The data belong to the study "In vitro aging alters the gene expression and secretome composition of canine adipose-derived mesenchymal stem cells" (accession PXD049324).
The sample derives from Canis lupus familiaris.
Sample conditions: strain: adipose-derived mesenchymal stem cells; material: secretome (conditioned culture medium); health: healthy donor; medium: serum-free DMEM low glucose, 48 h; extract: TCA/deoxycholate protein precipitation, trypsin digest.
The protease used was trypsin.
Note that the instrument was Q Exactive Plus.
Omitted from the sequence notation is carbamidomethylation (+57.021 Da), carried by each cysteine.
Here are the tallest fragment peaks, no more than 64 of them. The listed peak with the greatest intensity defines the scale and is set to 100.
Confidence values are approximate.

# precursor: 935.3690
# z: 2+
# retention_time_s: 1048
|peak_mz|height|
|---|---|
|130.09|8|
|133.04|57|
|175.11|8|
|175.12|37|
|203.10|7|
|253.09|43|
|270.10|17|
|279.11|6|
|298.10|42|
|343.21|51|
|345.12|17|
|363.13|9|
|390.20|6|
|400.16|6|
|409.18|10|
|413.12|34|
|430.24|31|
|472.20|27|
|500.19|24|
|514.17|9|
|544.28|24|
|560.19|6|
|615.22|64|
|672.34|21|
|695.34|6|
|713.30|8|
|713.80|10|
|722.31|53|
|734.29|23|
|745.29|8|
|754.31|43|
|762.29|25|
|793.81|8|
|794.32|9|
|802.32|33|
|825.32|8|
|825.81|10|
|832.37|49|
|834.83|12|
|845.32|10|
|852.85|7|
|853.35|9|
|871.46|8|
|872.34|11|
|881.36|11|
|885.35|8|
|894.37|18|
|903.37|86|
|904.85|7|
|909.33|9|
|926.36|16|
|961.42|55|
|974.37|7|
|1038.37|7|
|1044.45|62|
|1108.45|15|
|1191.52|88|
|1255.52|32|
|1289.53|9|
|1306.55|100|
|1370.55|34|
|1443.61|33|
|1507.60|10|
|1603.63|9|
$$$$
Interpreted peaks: 175.12 -> y1 +R | 343.21 -> y3 +PA | 430.24 -> y4 +S | 544.28 -> y5 +N | 672.34 -> y6 +Q | 832.37 -> y7 +C | 961.42 -> y8 +E | 1108.45 -> y9 +M[+15.9949] | 1255.52 -> y10 +F | 1370.55 -> y11 +D | 1507.60 -> y12 +H | 754.31 -> y12^2+ | 203.10 -> b2 +TT | 363.13 -> b3 +C | 500.19 -> b4 +H | 615.22 -> b5 +D | 762.29 -> b6 +F | 909.33 -> b7 +M[+15.9949] | 1038.37 -> b8 +E | 1044.45 -> y9-64 | 1191.52 -> y10-64 | 1306.55 -> y11-64 | 1443.61 -> y12-64 | 722.31 -> y12-64^2+ | 1603.63 -> y13-64 | 825.32 -> y13-18^2+ | 825.81 -> y13-17^2+ | 345.12 -> b3-18 | 845.32 -> b7-64 | 974.37 -> b8-64 | 175.11 -> a2 | 472.20 -> a4 | 734.29 -> a6 | 903.37 -> p-64^2+ | 926.36 -> p-18^2+ | 253.09 -> int. HD | 270.10 -> int. CH-28 | 298.10 -> int. CH | 400.16 -> int. HDF | 413.12 -> int. CHD | 514.17 -> int. TCHD | 560.19 -> int. CHDF | 133.04 -> immonium C(cam)
Top hit: TTCHDFM[+15.9949]ECQNSPAR (0.99)
Precursor mass error: -0.3 ppm | Explained intensity: 86% | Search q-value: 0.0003 | Precursor neutral mass: 1868.723 Da | Order not shown by the fragments: P13-A14